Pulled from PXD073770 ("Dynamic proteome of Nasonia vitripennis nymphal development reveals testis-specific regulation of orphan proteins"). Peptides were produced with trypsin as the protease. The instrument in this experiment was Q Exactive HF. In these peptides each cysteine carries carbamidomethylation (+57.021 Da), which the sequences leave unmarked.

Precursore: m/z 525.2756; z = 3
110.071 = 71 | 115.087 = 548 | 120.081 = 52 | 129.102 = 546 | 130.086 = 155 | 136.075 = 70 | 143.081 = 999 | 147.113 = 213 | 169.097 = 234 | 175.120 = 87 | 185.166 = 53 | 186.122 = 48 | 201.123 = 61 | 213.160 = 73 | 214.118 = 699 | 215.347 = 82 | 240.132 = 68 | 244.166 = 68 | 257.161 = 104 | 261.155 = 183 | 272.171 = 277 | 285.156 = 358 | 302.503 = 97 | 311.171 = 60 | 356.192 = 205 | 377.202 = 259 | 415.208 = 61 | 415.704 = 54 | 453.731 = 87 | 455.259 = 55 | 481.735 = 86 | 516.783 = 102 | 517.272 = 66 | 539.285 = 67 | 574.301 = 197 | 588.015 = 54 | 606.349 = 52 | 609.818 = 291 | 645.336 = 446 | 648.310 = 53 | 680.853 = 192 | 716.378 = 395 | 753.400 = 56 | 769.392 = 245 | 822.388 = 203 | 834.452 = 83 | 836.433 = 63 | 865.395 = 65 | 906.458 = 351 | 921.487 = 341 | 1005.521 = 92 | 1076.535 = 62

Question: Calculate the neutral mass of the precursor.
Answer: By the relation M = (m/z − 1.00728) × 3, M is 1572.805 Da.

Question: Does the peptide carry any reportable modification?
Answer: No.

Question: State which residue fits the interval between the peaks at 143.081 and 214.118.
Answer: Observed 71.037, residue mass 71.037, matched to alanine (A).

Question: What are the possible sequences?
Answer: AAAAAAAAVHSAHNVGGK (99%)

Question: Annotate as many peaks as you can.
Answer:
m/z 147.113: y1
m/z 261.155: y3
m/z 769.392: y8
m/z 906.458: y9
m/z 453.731: y9^2+
m/z 1005.521: y10
m/z 574.301: y12^2+
m/z 609.818: y13^2+
m/z 645.336: y14^2+
m/z 680.853: y15^2+
m/z 716.378: y16^2+
m/z 143.081: b2
m/z 214.118: b3
m/z 285.156: b4
m/z 356.192: b5
m/z 129.102: y1-H2O
m/z 130.086: y1-NH3
m/z 115.087: a2
m/z 186.122: a3
m/z 257.161: a4
m/z 110.071: Imm-H

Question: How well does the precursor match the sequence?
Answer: Theoretical m/z 525.2780; mass error -4.5 ppm.

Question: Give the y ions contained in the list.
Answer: y1, y3, y8, y9, y10, y12, y13, y14, y15 and y16.